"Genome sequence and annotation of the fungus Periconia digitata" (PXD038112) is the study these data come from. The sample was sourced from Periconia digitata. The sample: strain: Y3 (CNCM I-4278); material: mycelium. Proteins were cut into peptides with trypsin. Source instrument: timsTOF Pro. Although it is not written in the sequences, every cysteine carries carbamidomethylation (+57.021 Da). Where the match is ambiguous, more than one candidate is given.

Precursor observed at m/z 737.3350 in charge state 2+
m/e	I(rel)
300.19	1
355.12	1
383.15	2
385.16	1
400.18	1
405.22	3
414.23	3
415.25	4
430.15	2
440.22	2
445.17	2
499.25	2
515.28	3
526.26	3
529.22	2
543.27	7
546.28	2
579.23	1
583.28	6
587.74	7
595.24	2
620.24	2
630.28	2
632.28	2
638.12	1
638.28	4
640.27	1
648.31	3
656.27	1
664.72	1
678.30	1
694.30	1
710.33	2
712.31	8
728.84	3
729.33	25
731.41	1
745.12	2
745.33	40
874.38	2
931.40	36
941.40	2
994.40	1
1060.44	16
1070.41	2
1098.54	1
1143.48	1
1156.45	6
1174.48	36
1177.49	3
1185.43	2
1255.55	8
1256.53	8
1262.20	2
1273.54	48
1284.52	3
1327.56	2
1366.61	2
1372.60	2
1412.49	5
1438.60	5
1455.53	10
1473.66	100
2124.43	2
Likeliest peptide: TVVNEGEPNEEEK
Match probability: 0.99
Formula: C60H96N16O27
Monoisotopic mass: 1472.6631 Da
Error: -5.2 ppm
Backbone bonds with an ion: 8 of 12
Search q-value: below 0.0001
Protein match: Sec1-like protein (PDIGIT_LOCUS5555, A0A9W4UAM8)
Location: 335-347
Observed mass: 1472.655 Da
Stretches of unproven order: P8-E12
Fragment ions: b3 300.19 | VNEG internal 400.18 | b4 414.23 | NEGE internal 430.15 | b5 543.27 | y10-NH3++ 579.23 | b6-NH3 583.28 | y10++ 587.74 | y5-H2O 630.28 | y12-NH3++ 678.30 | b7-NH3 712.31 | precursor-NH3++ 728.84 | b7 729.33 | y6 745.33 | y7 874.38 | y8 931.40 | y9 1060.44 | y10-H2O 1156.45 | y10 1174.48 | y11-H2O 1255.55 | y11-NH3 1256.53 | y11 1273.54 | b12 1327.56 | y12 1372.60 | precursor 1473.66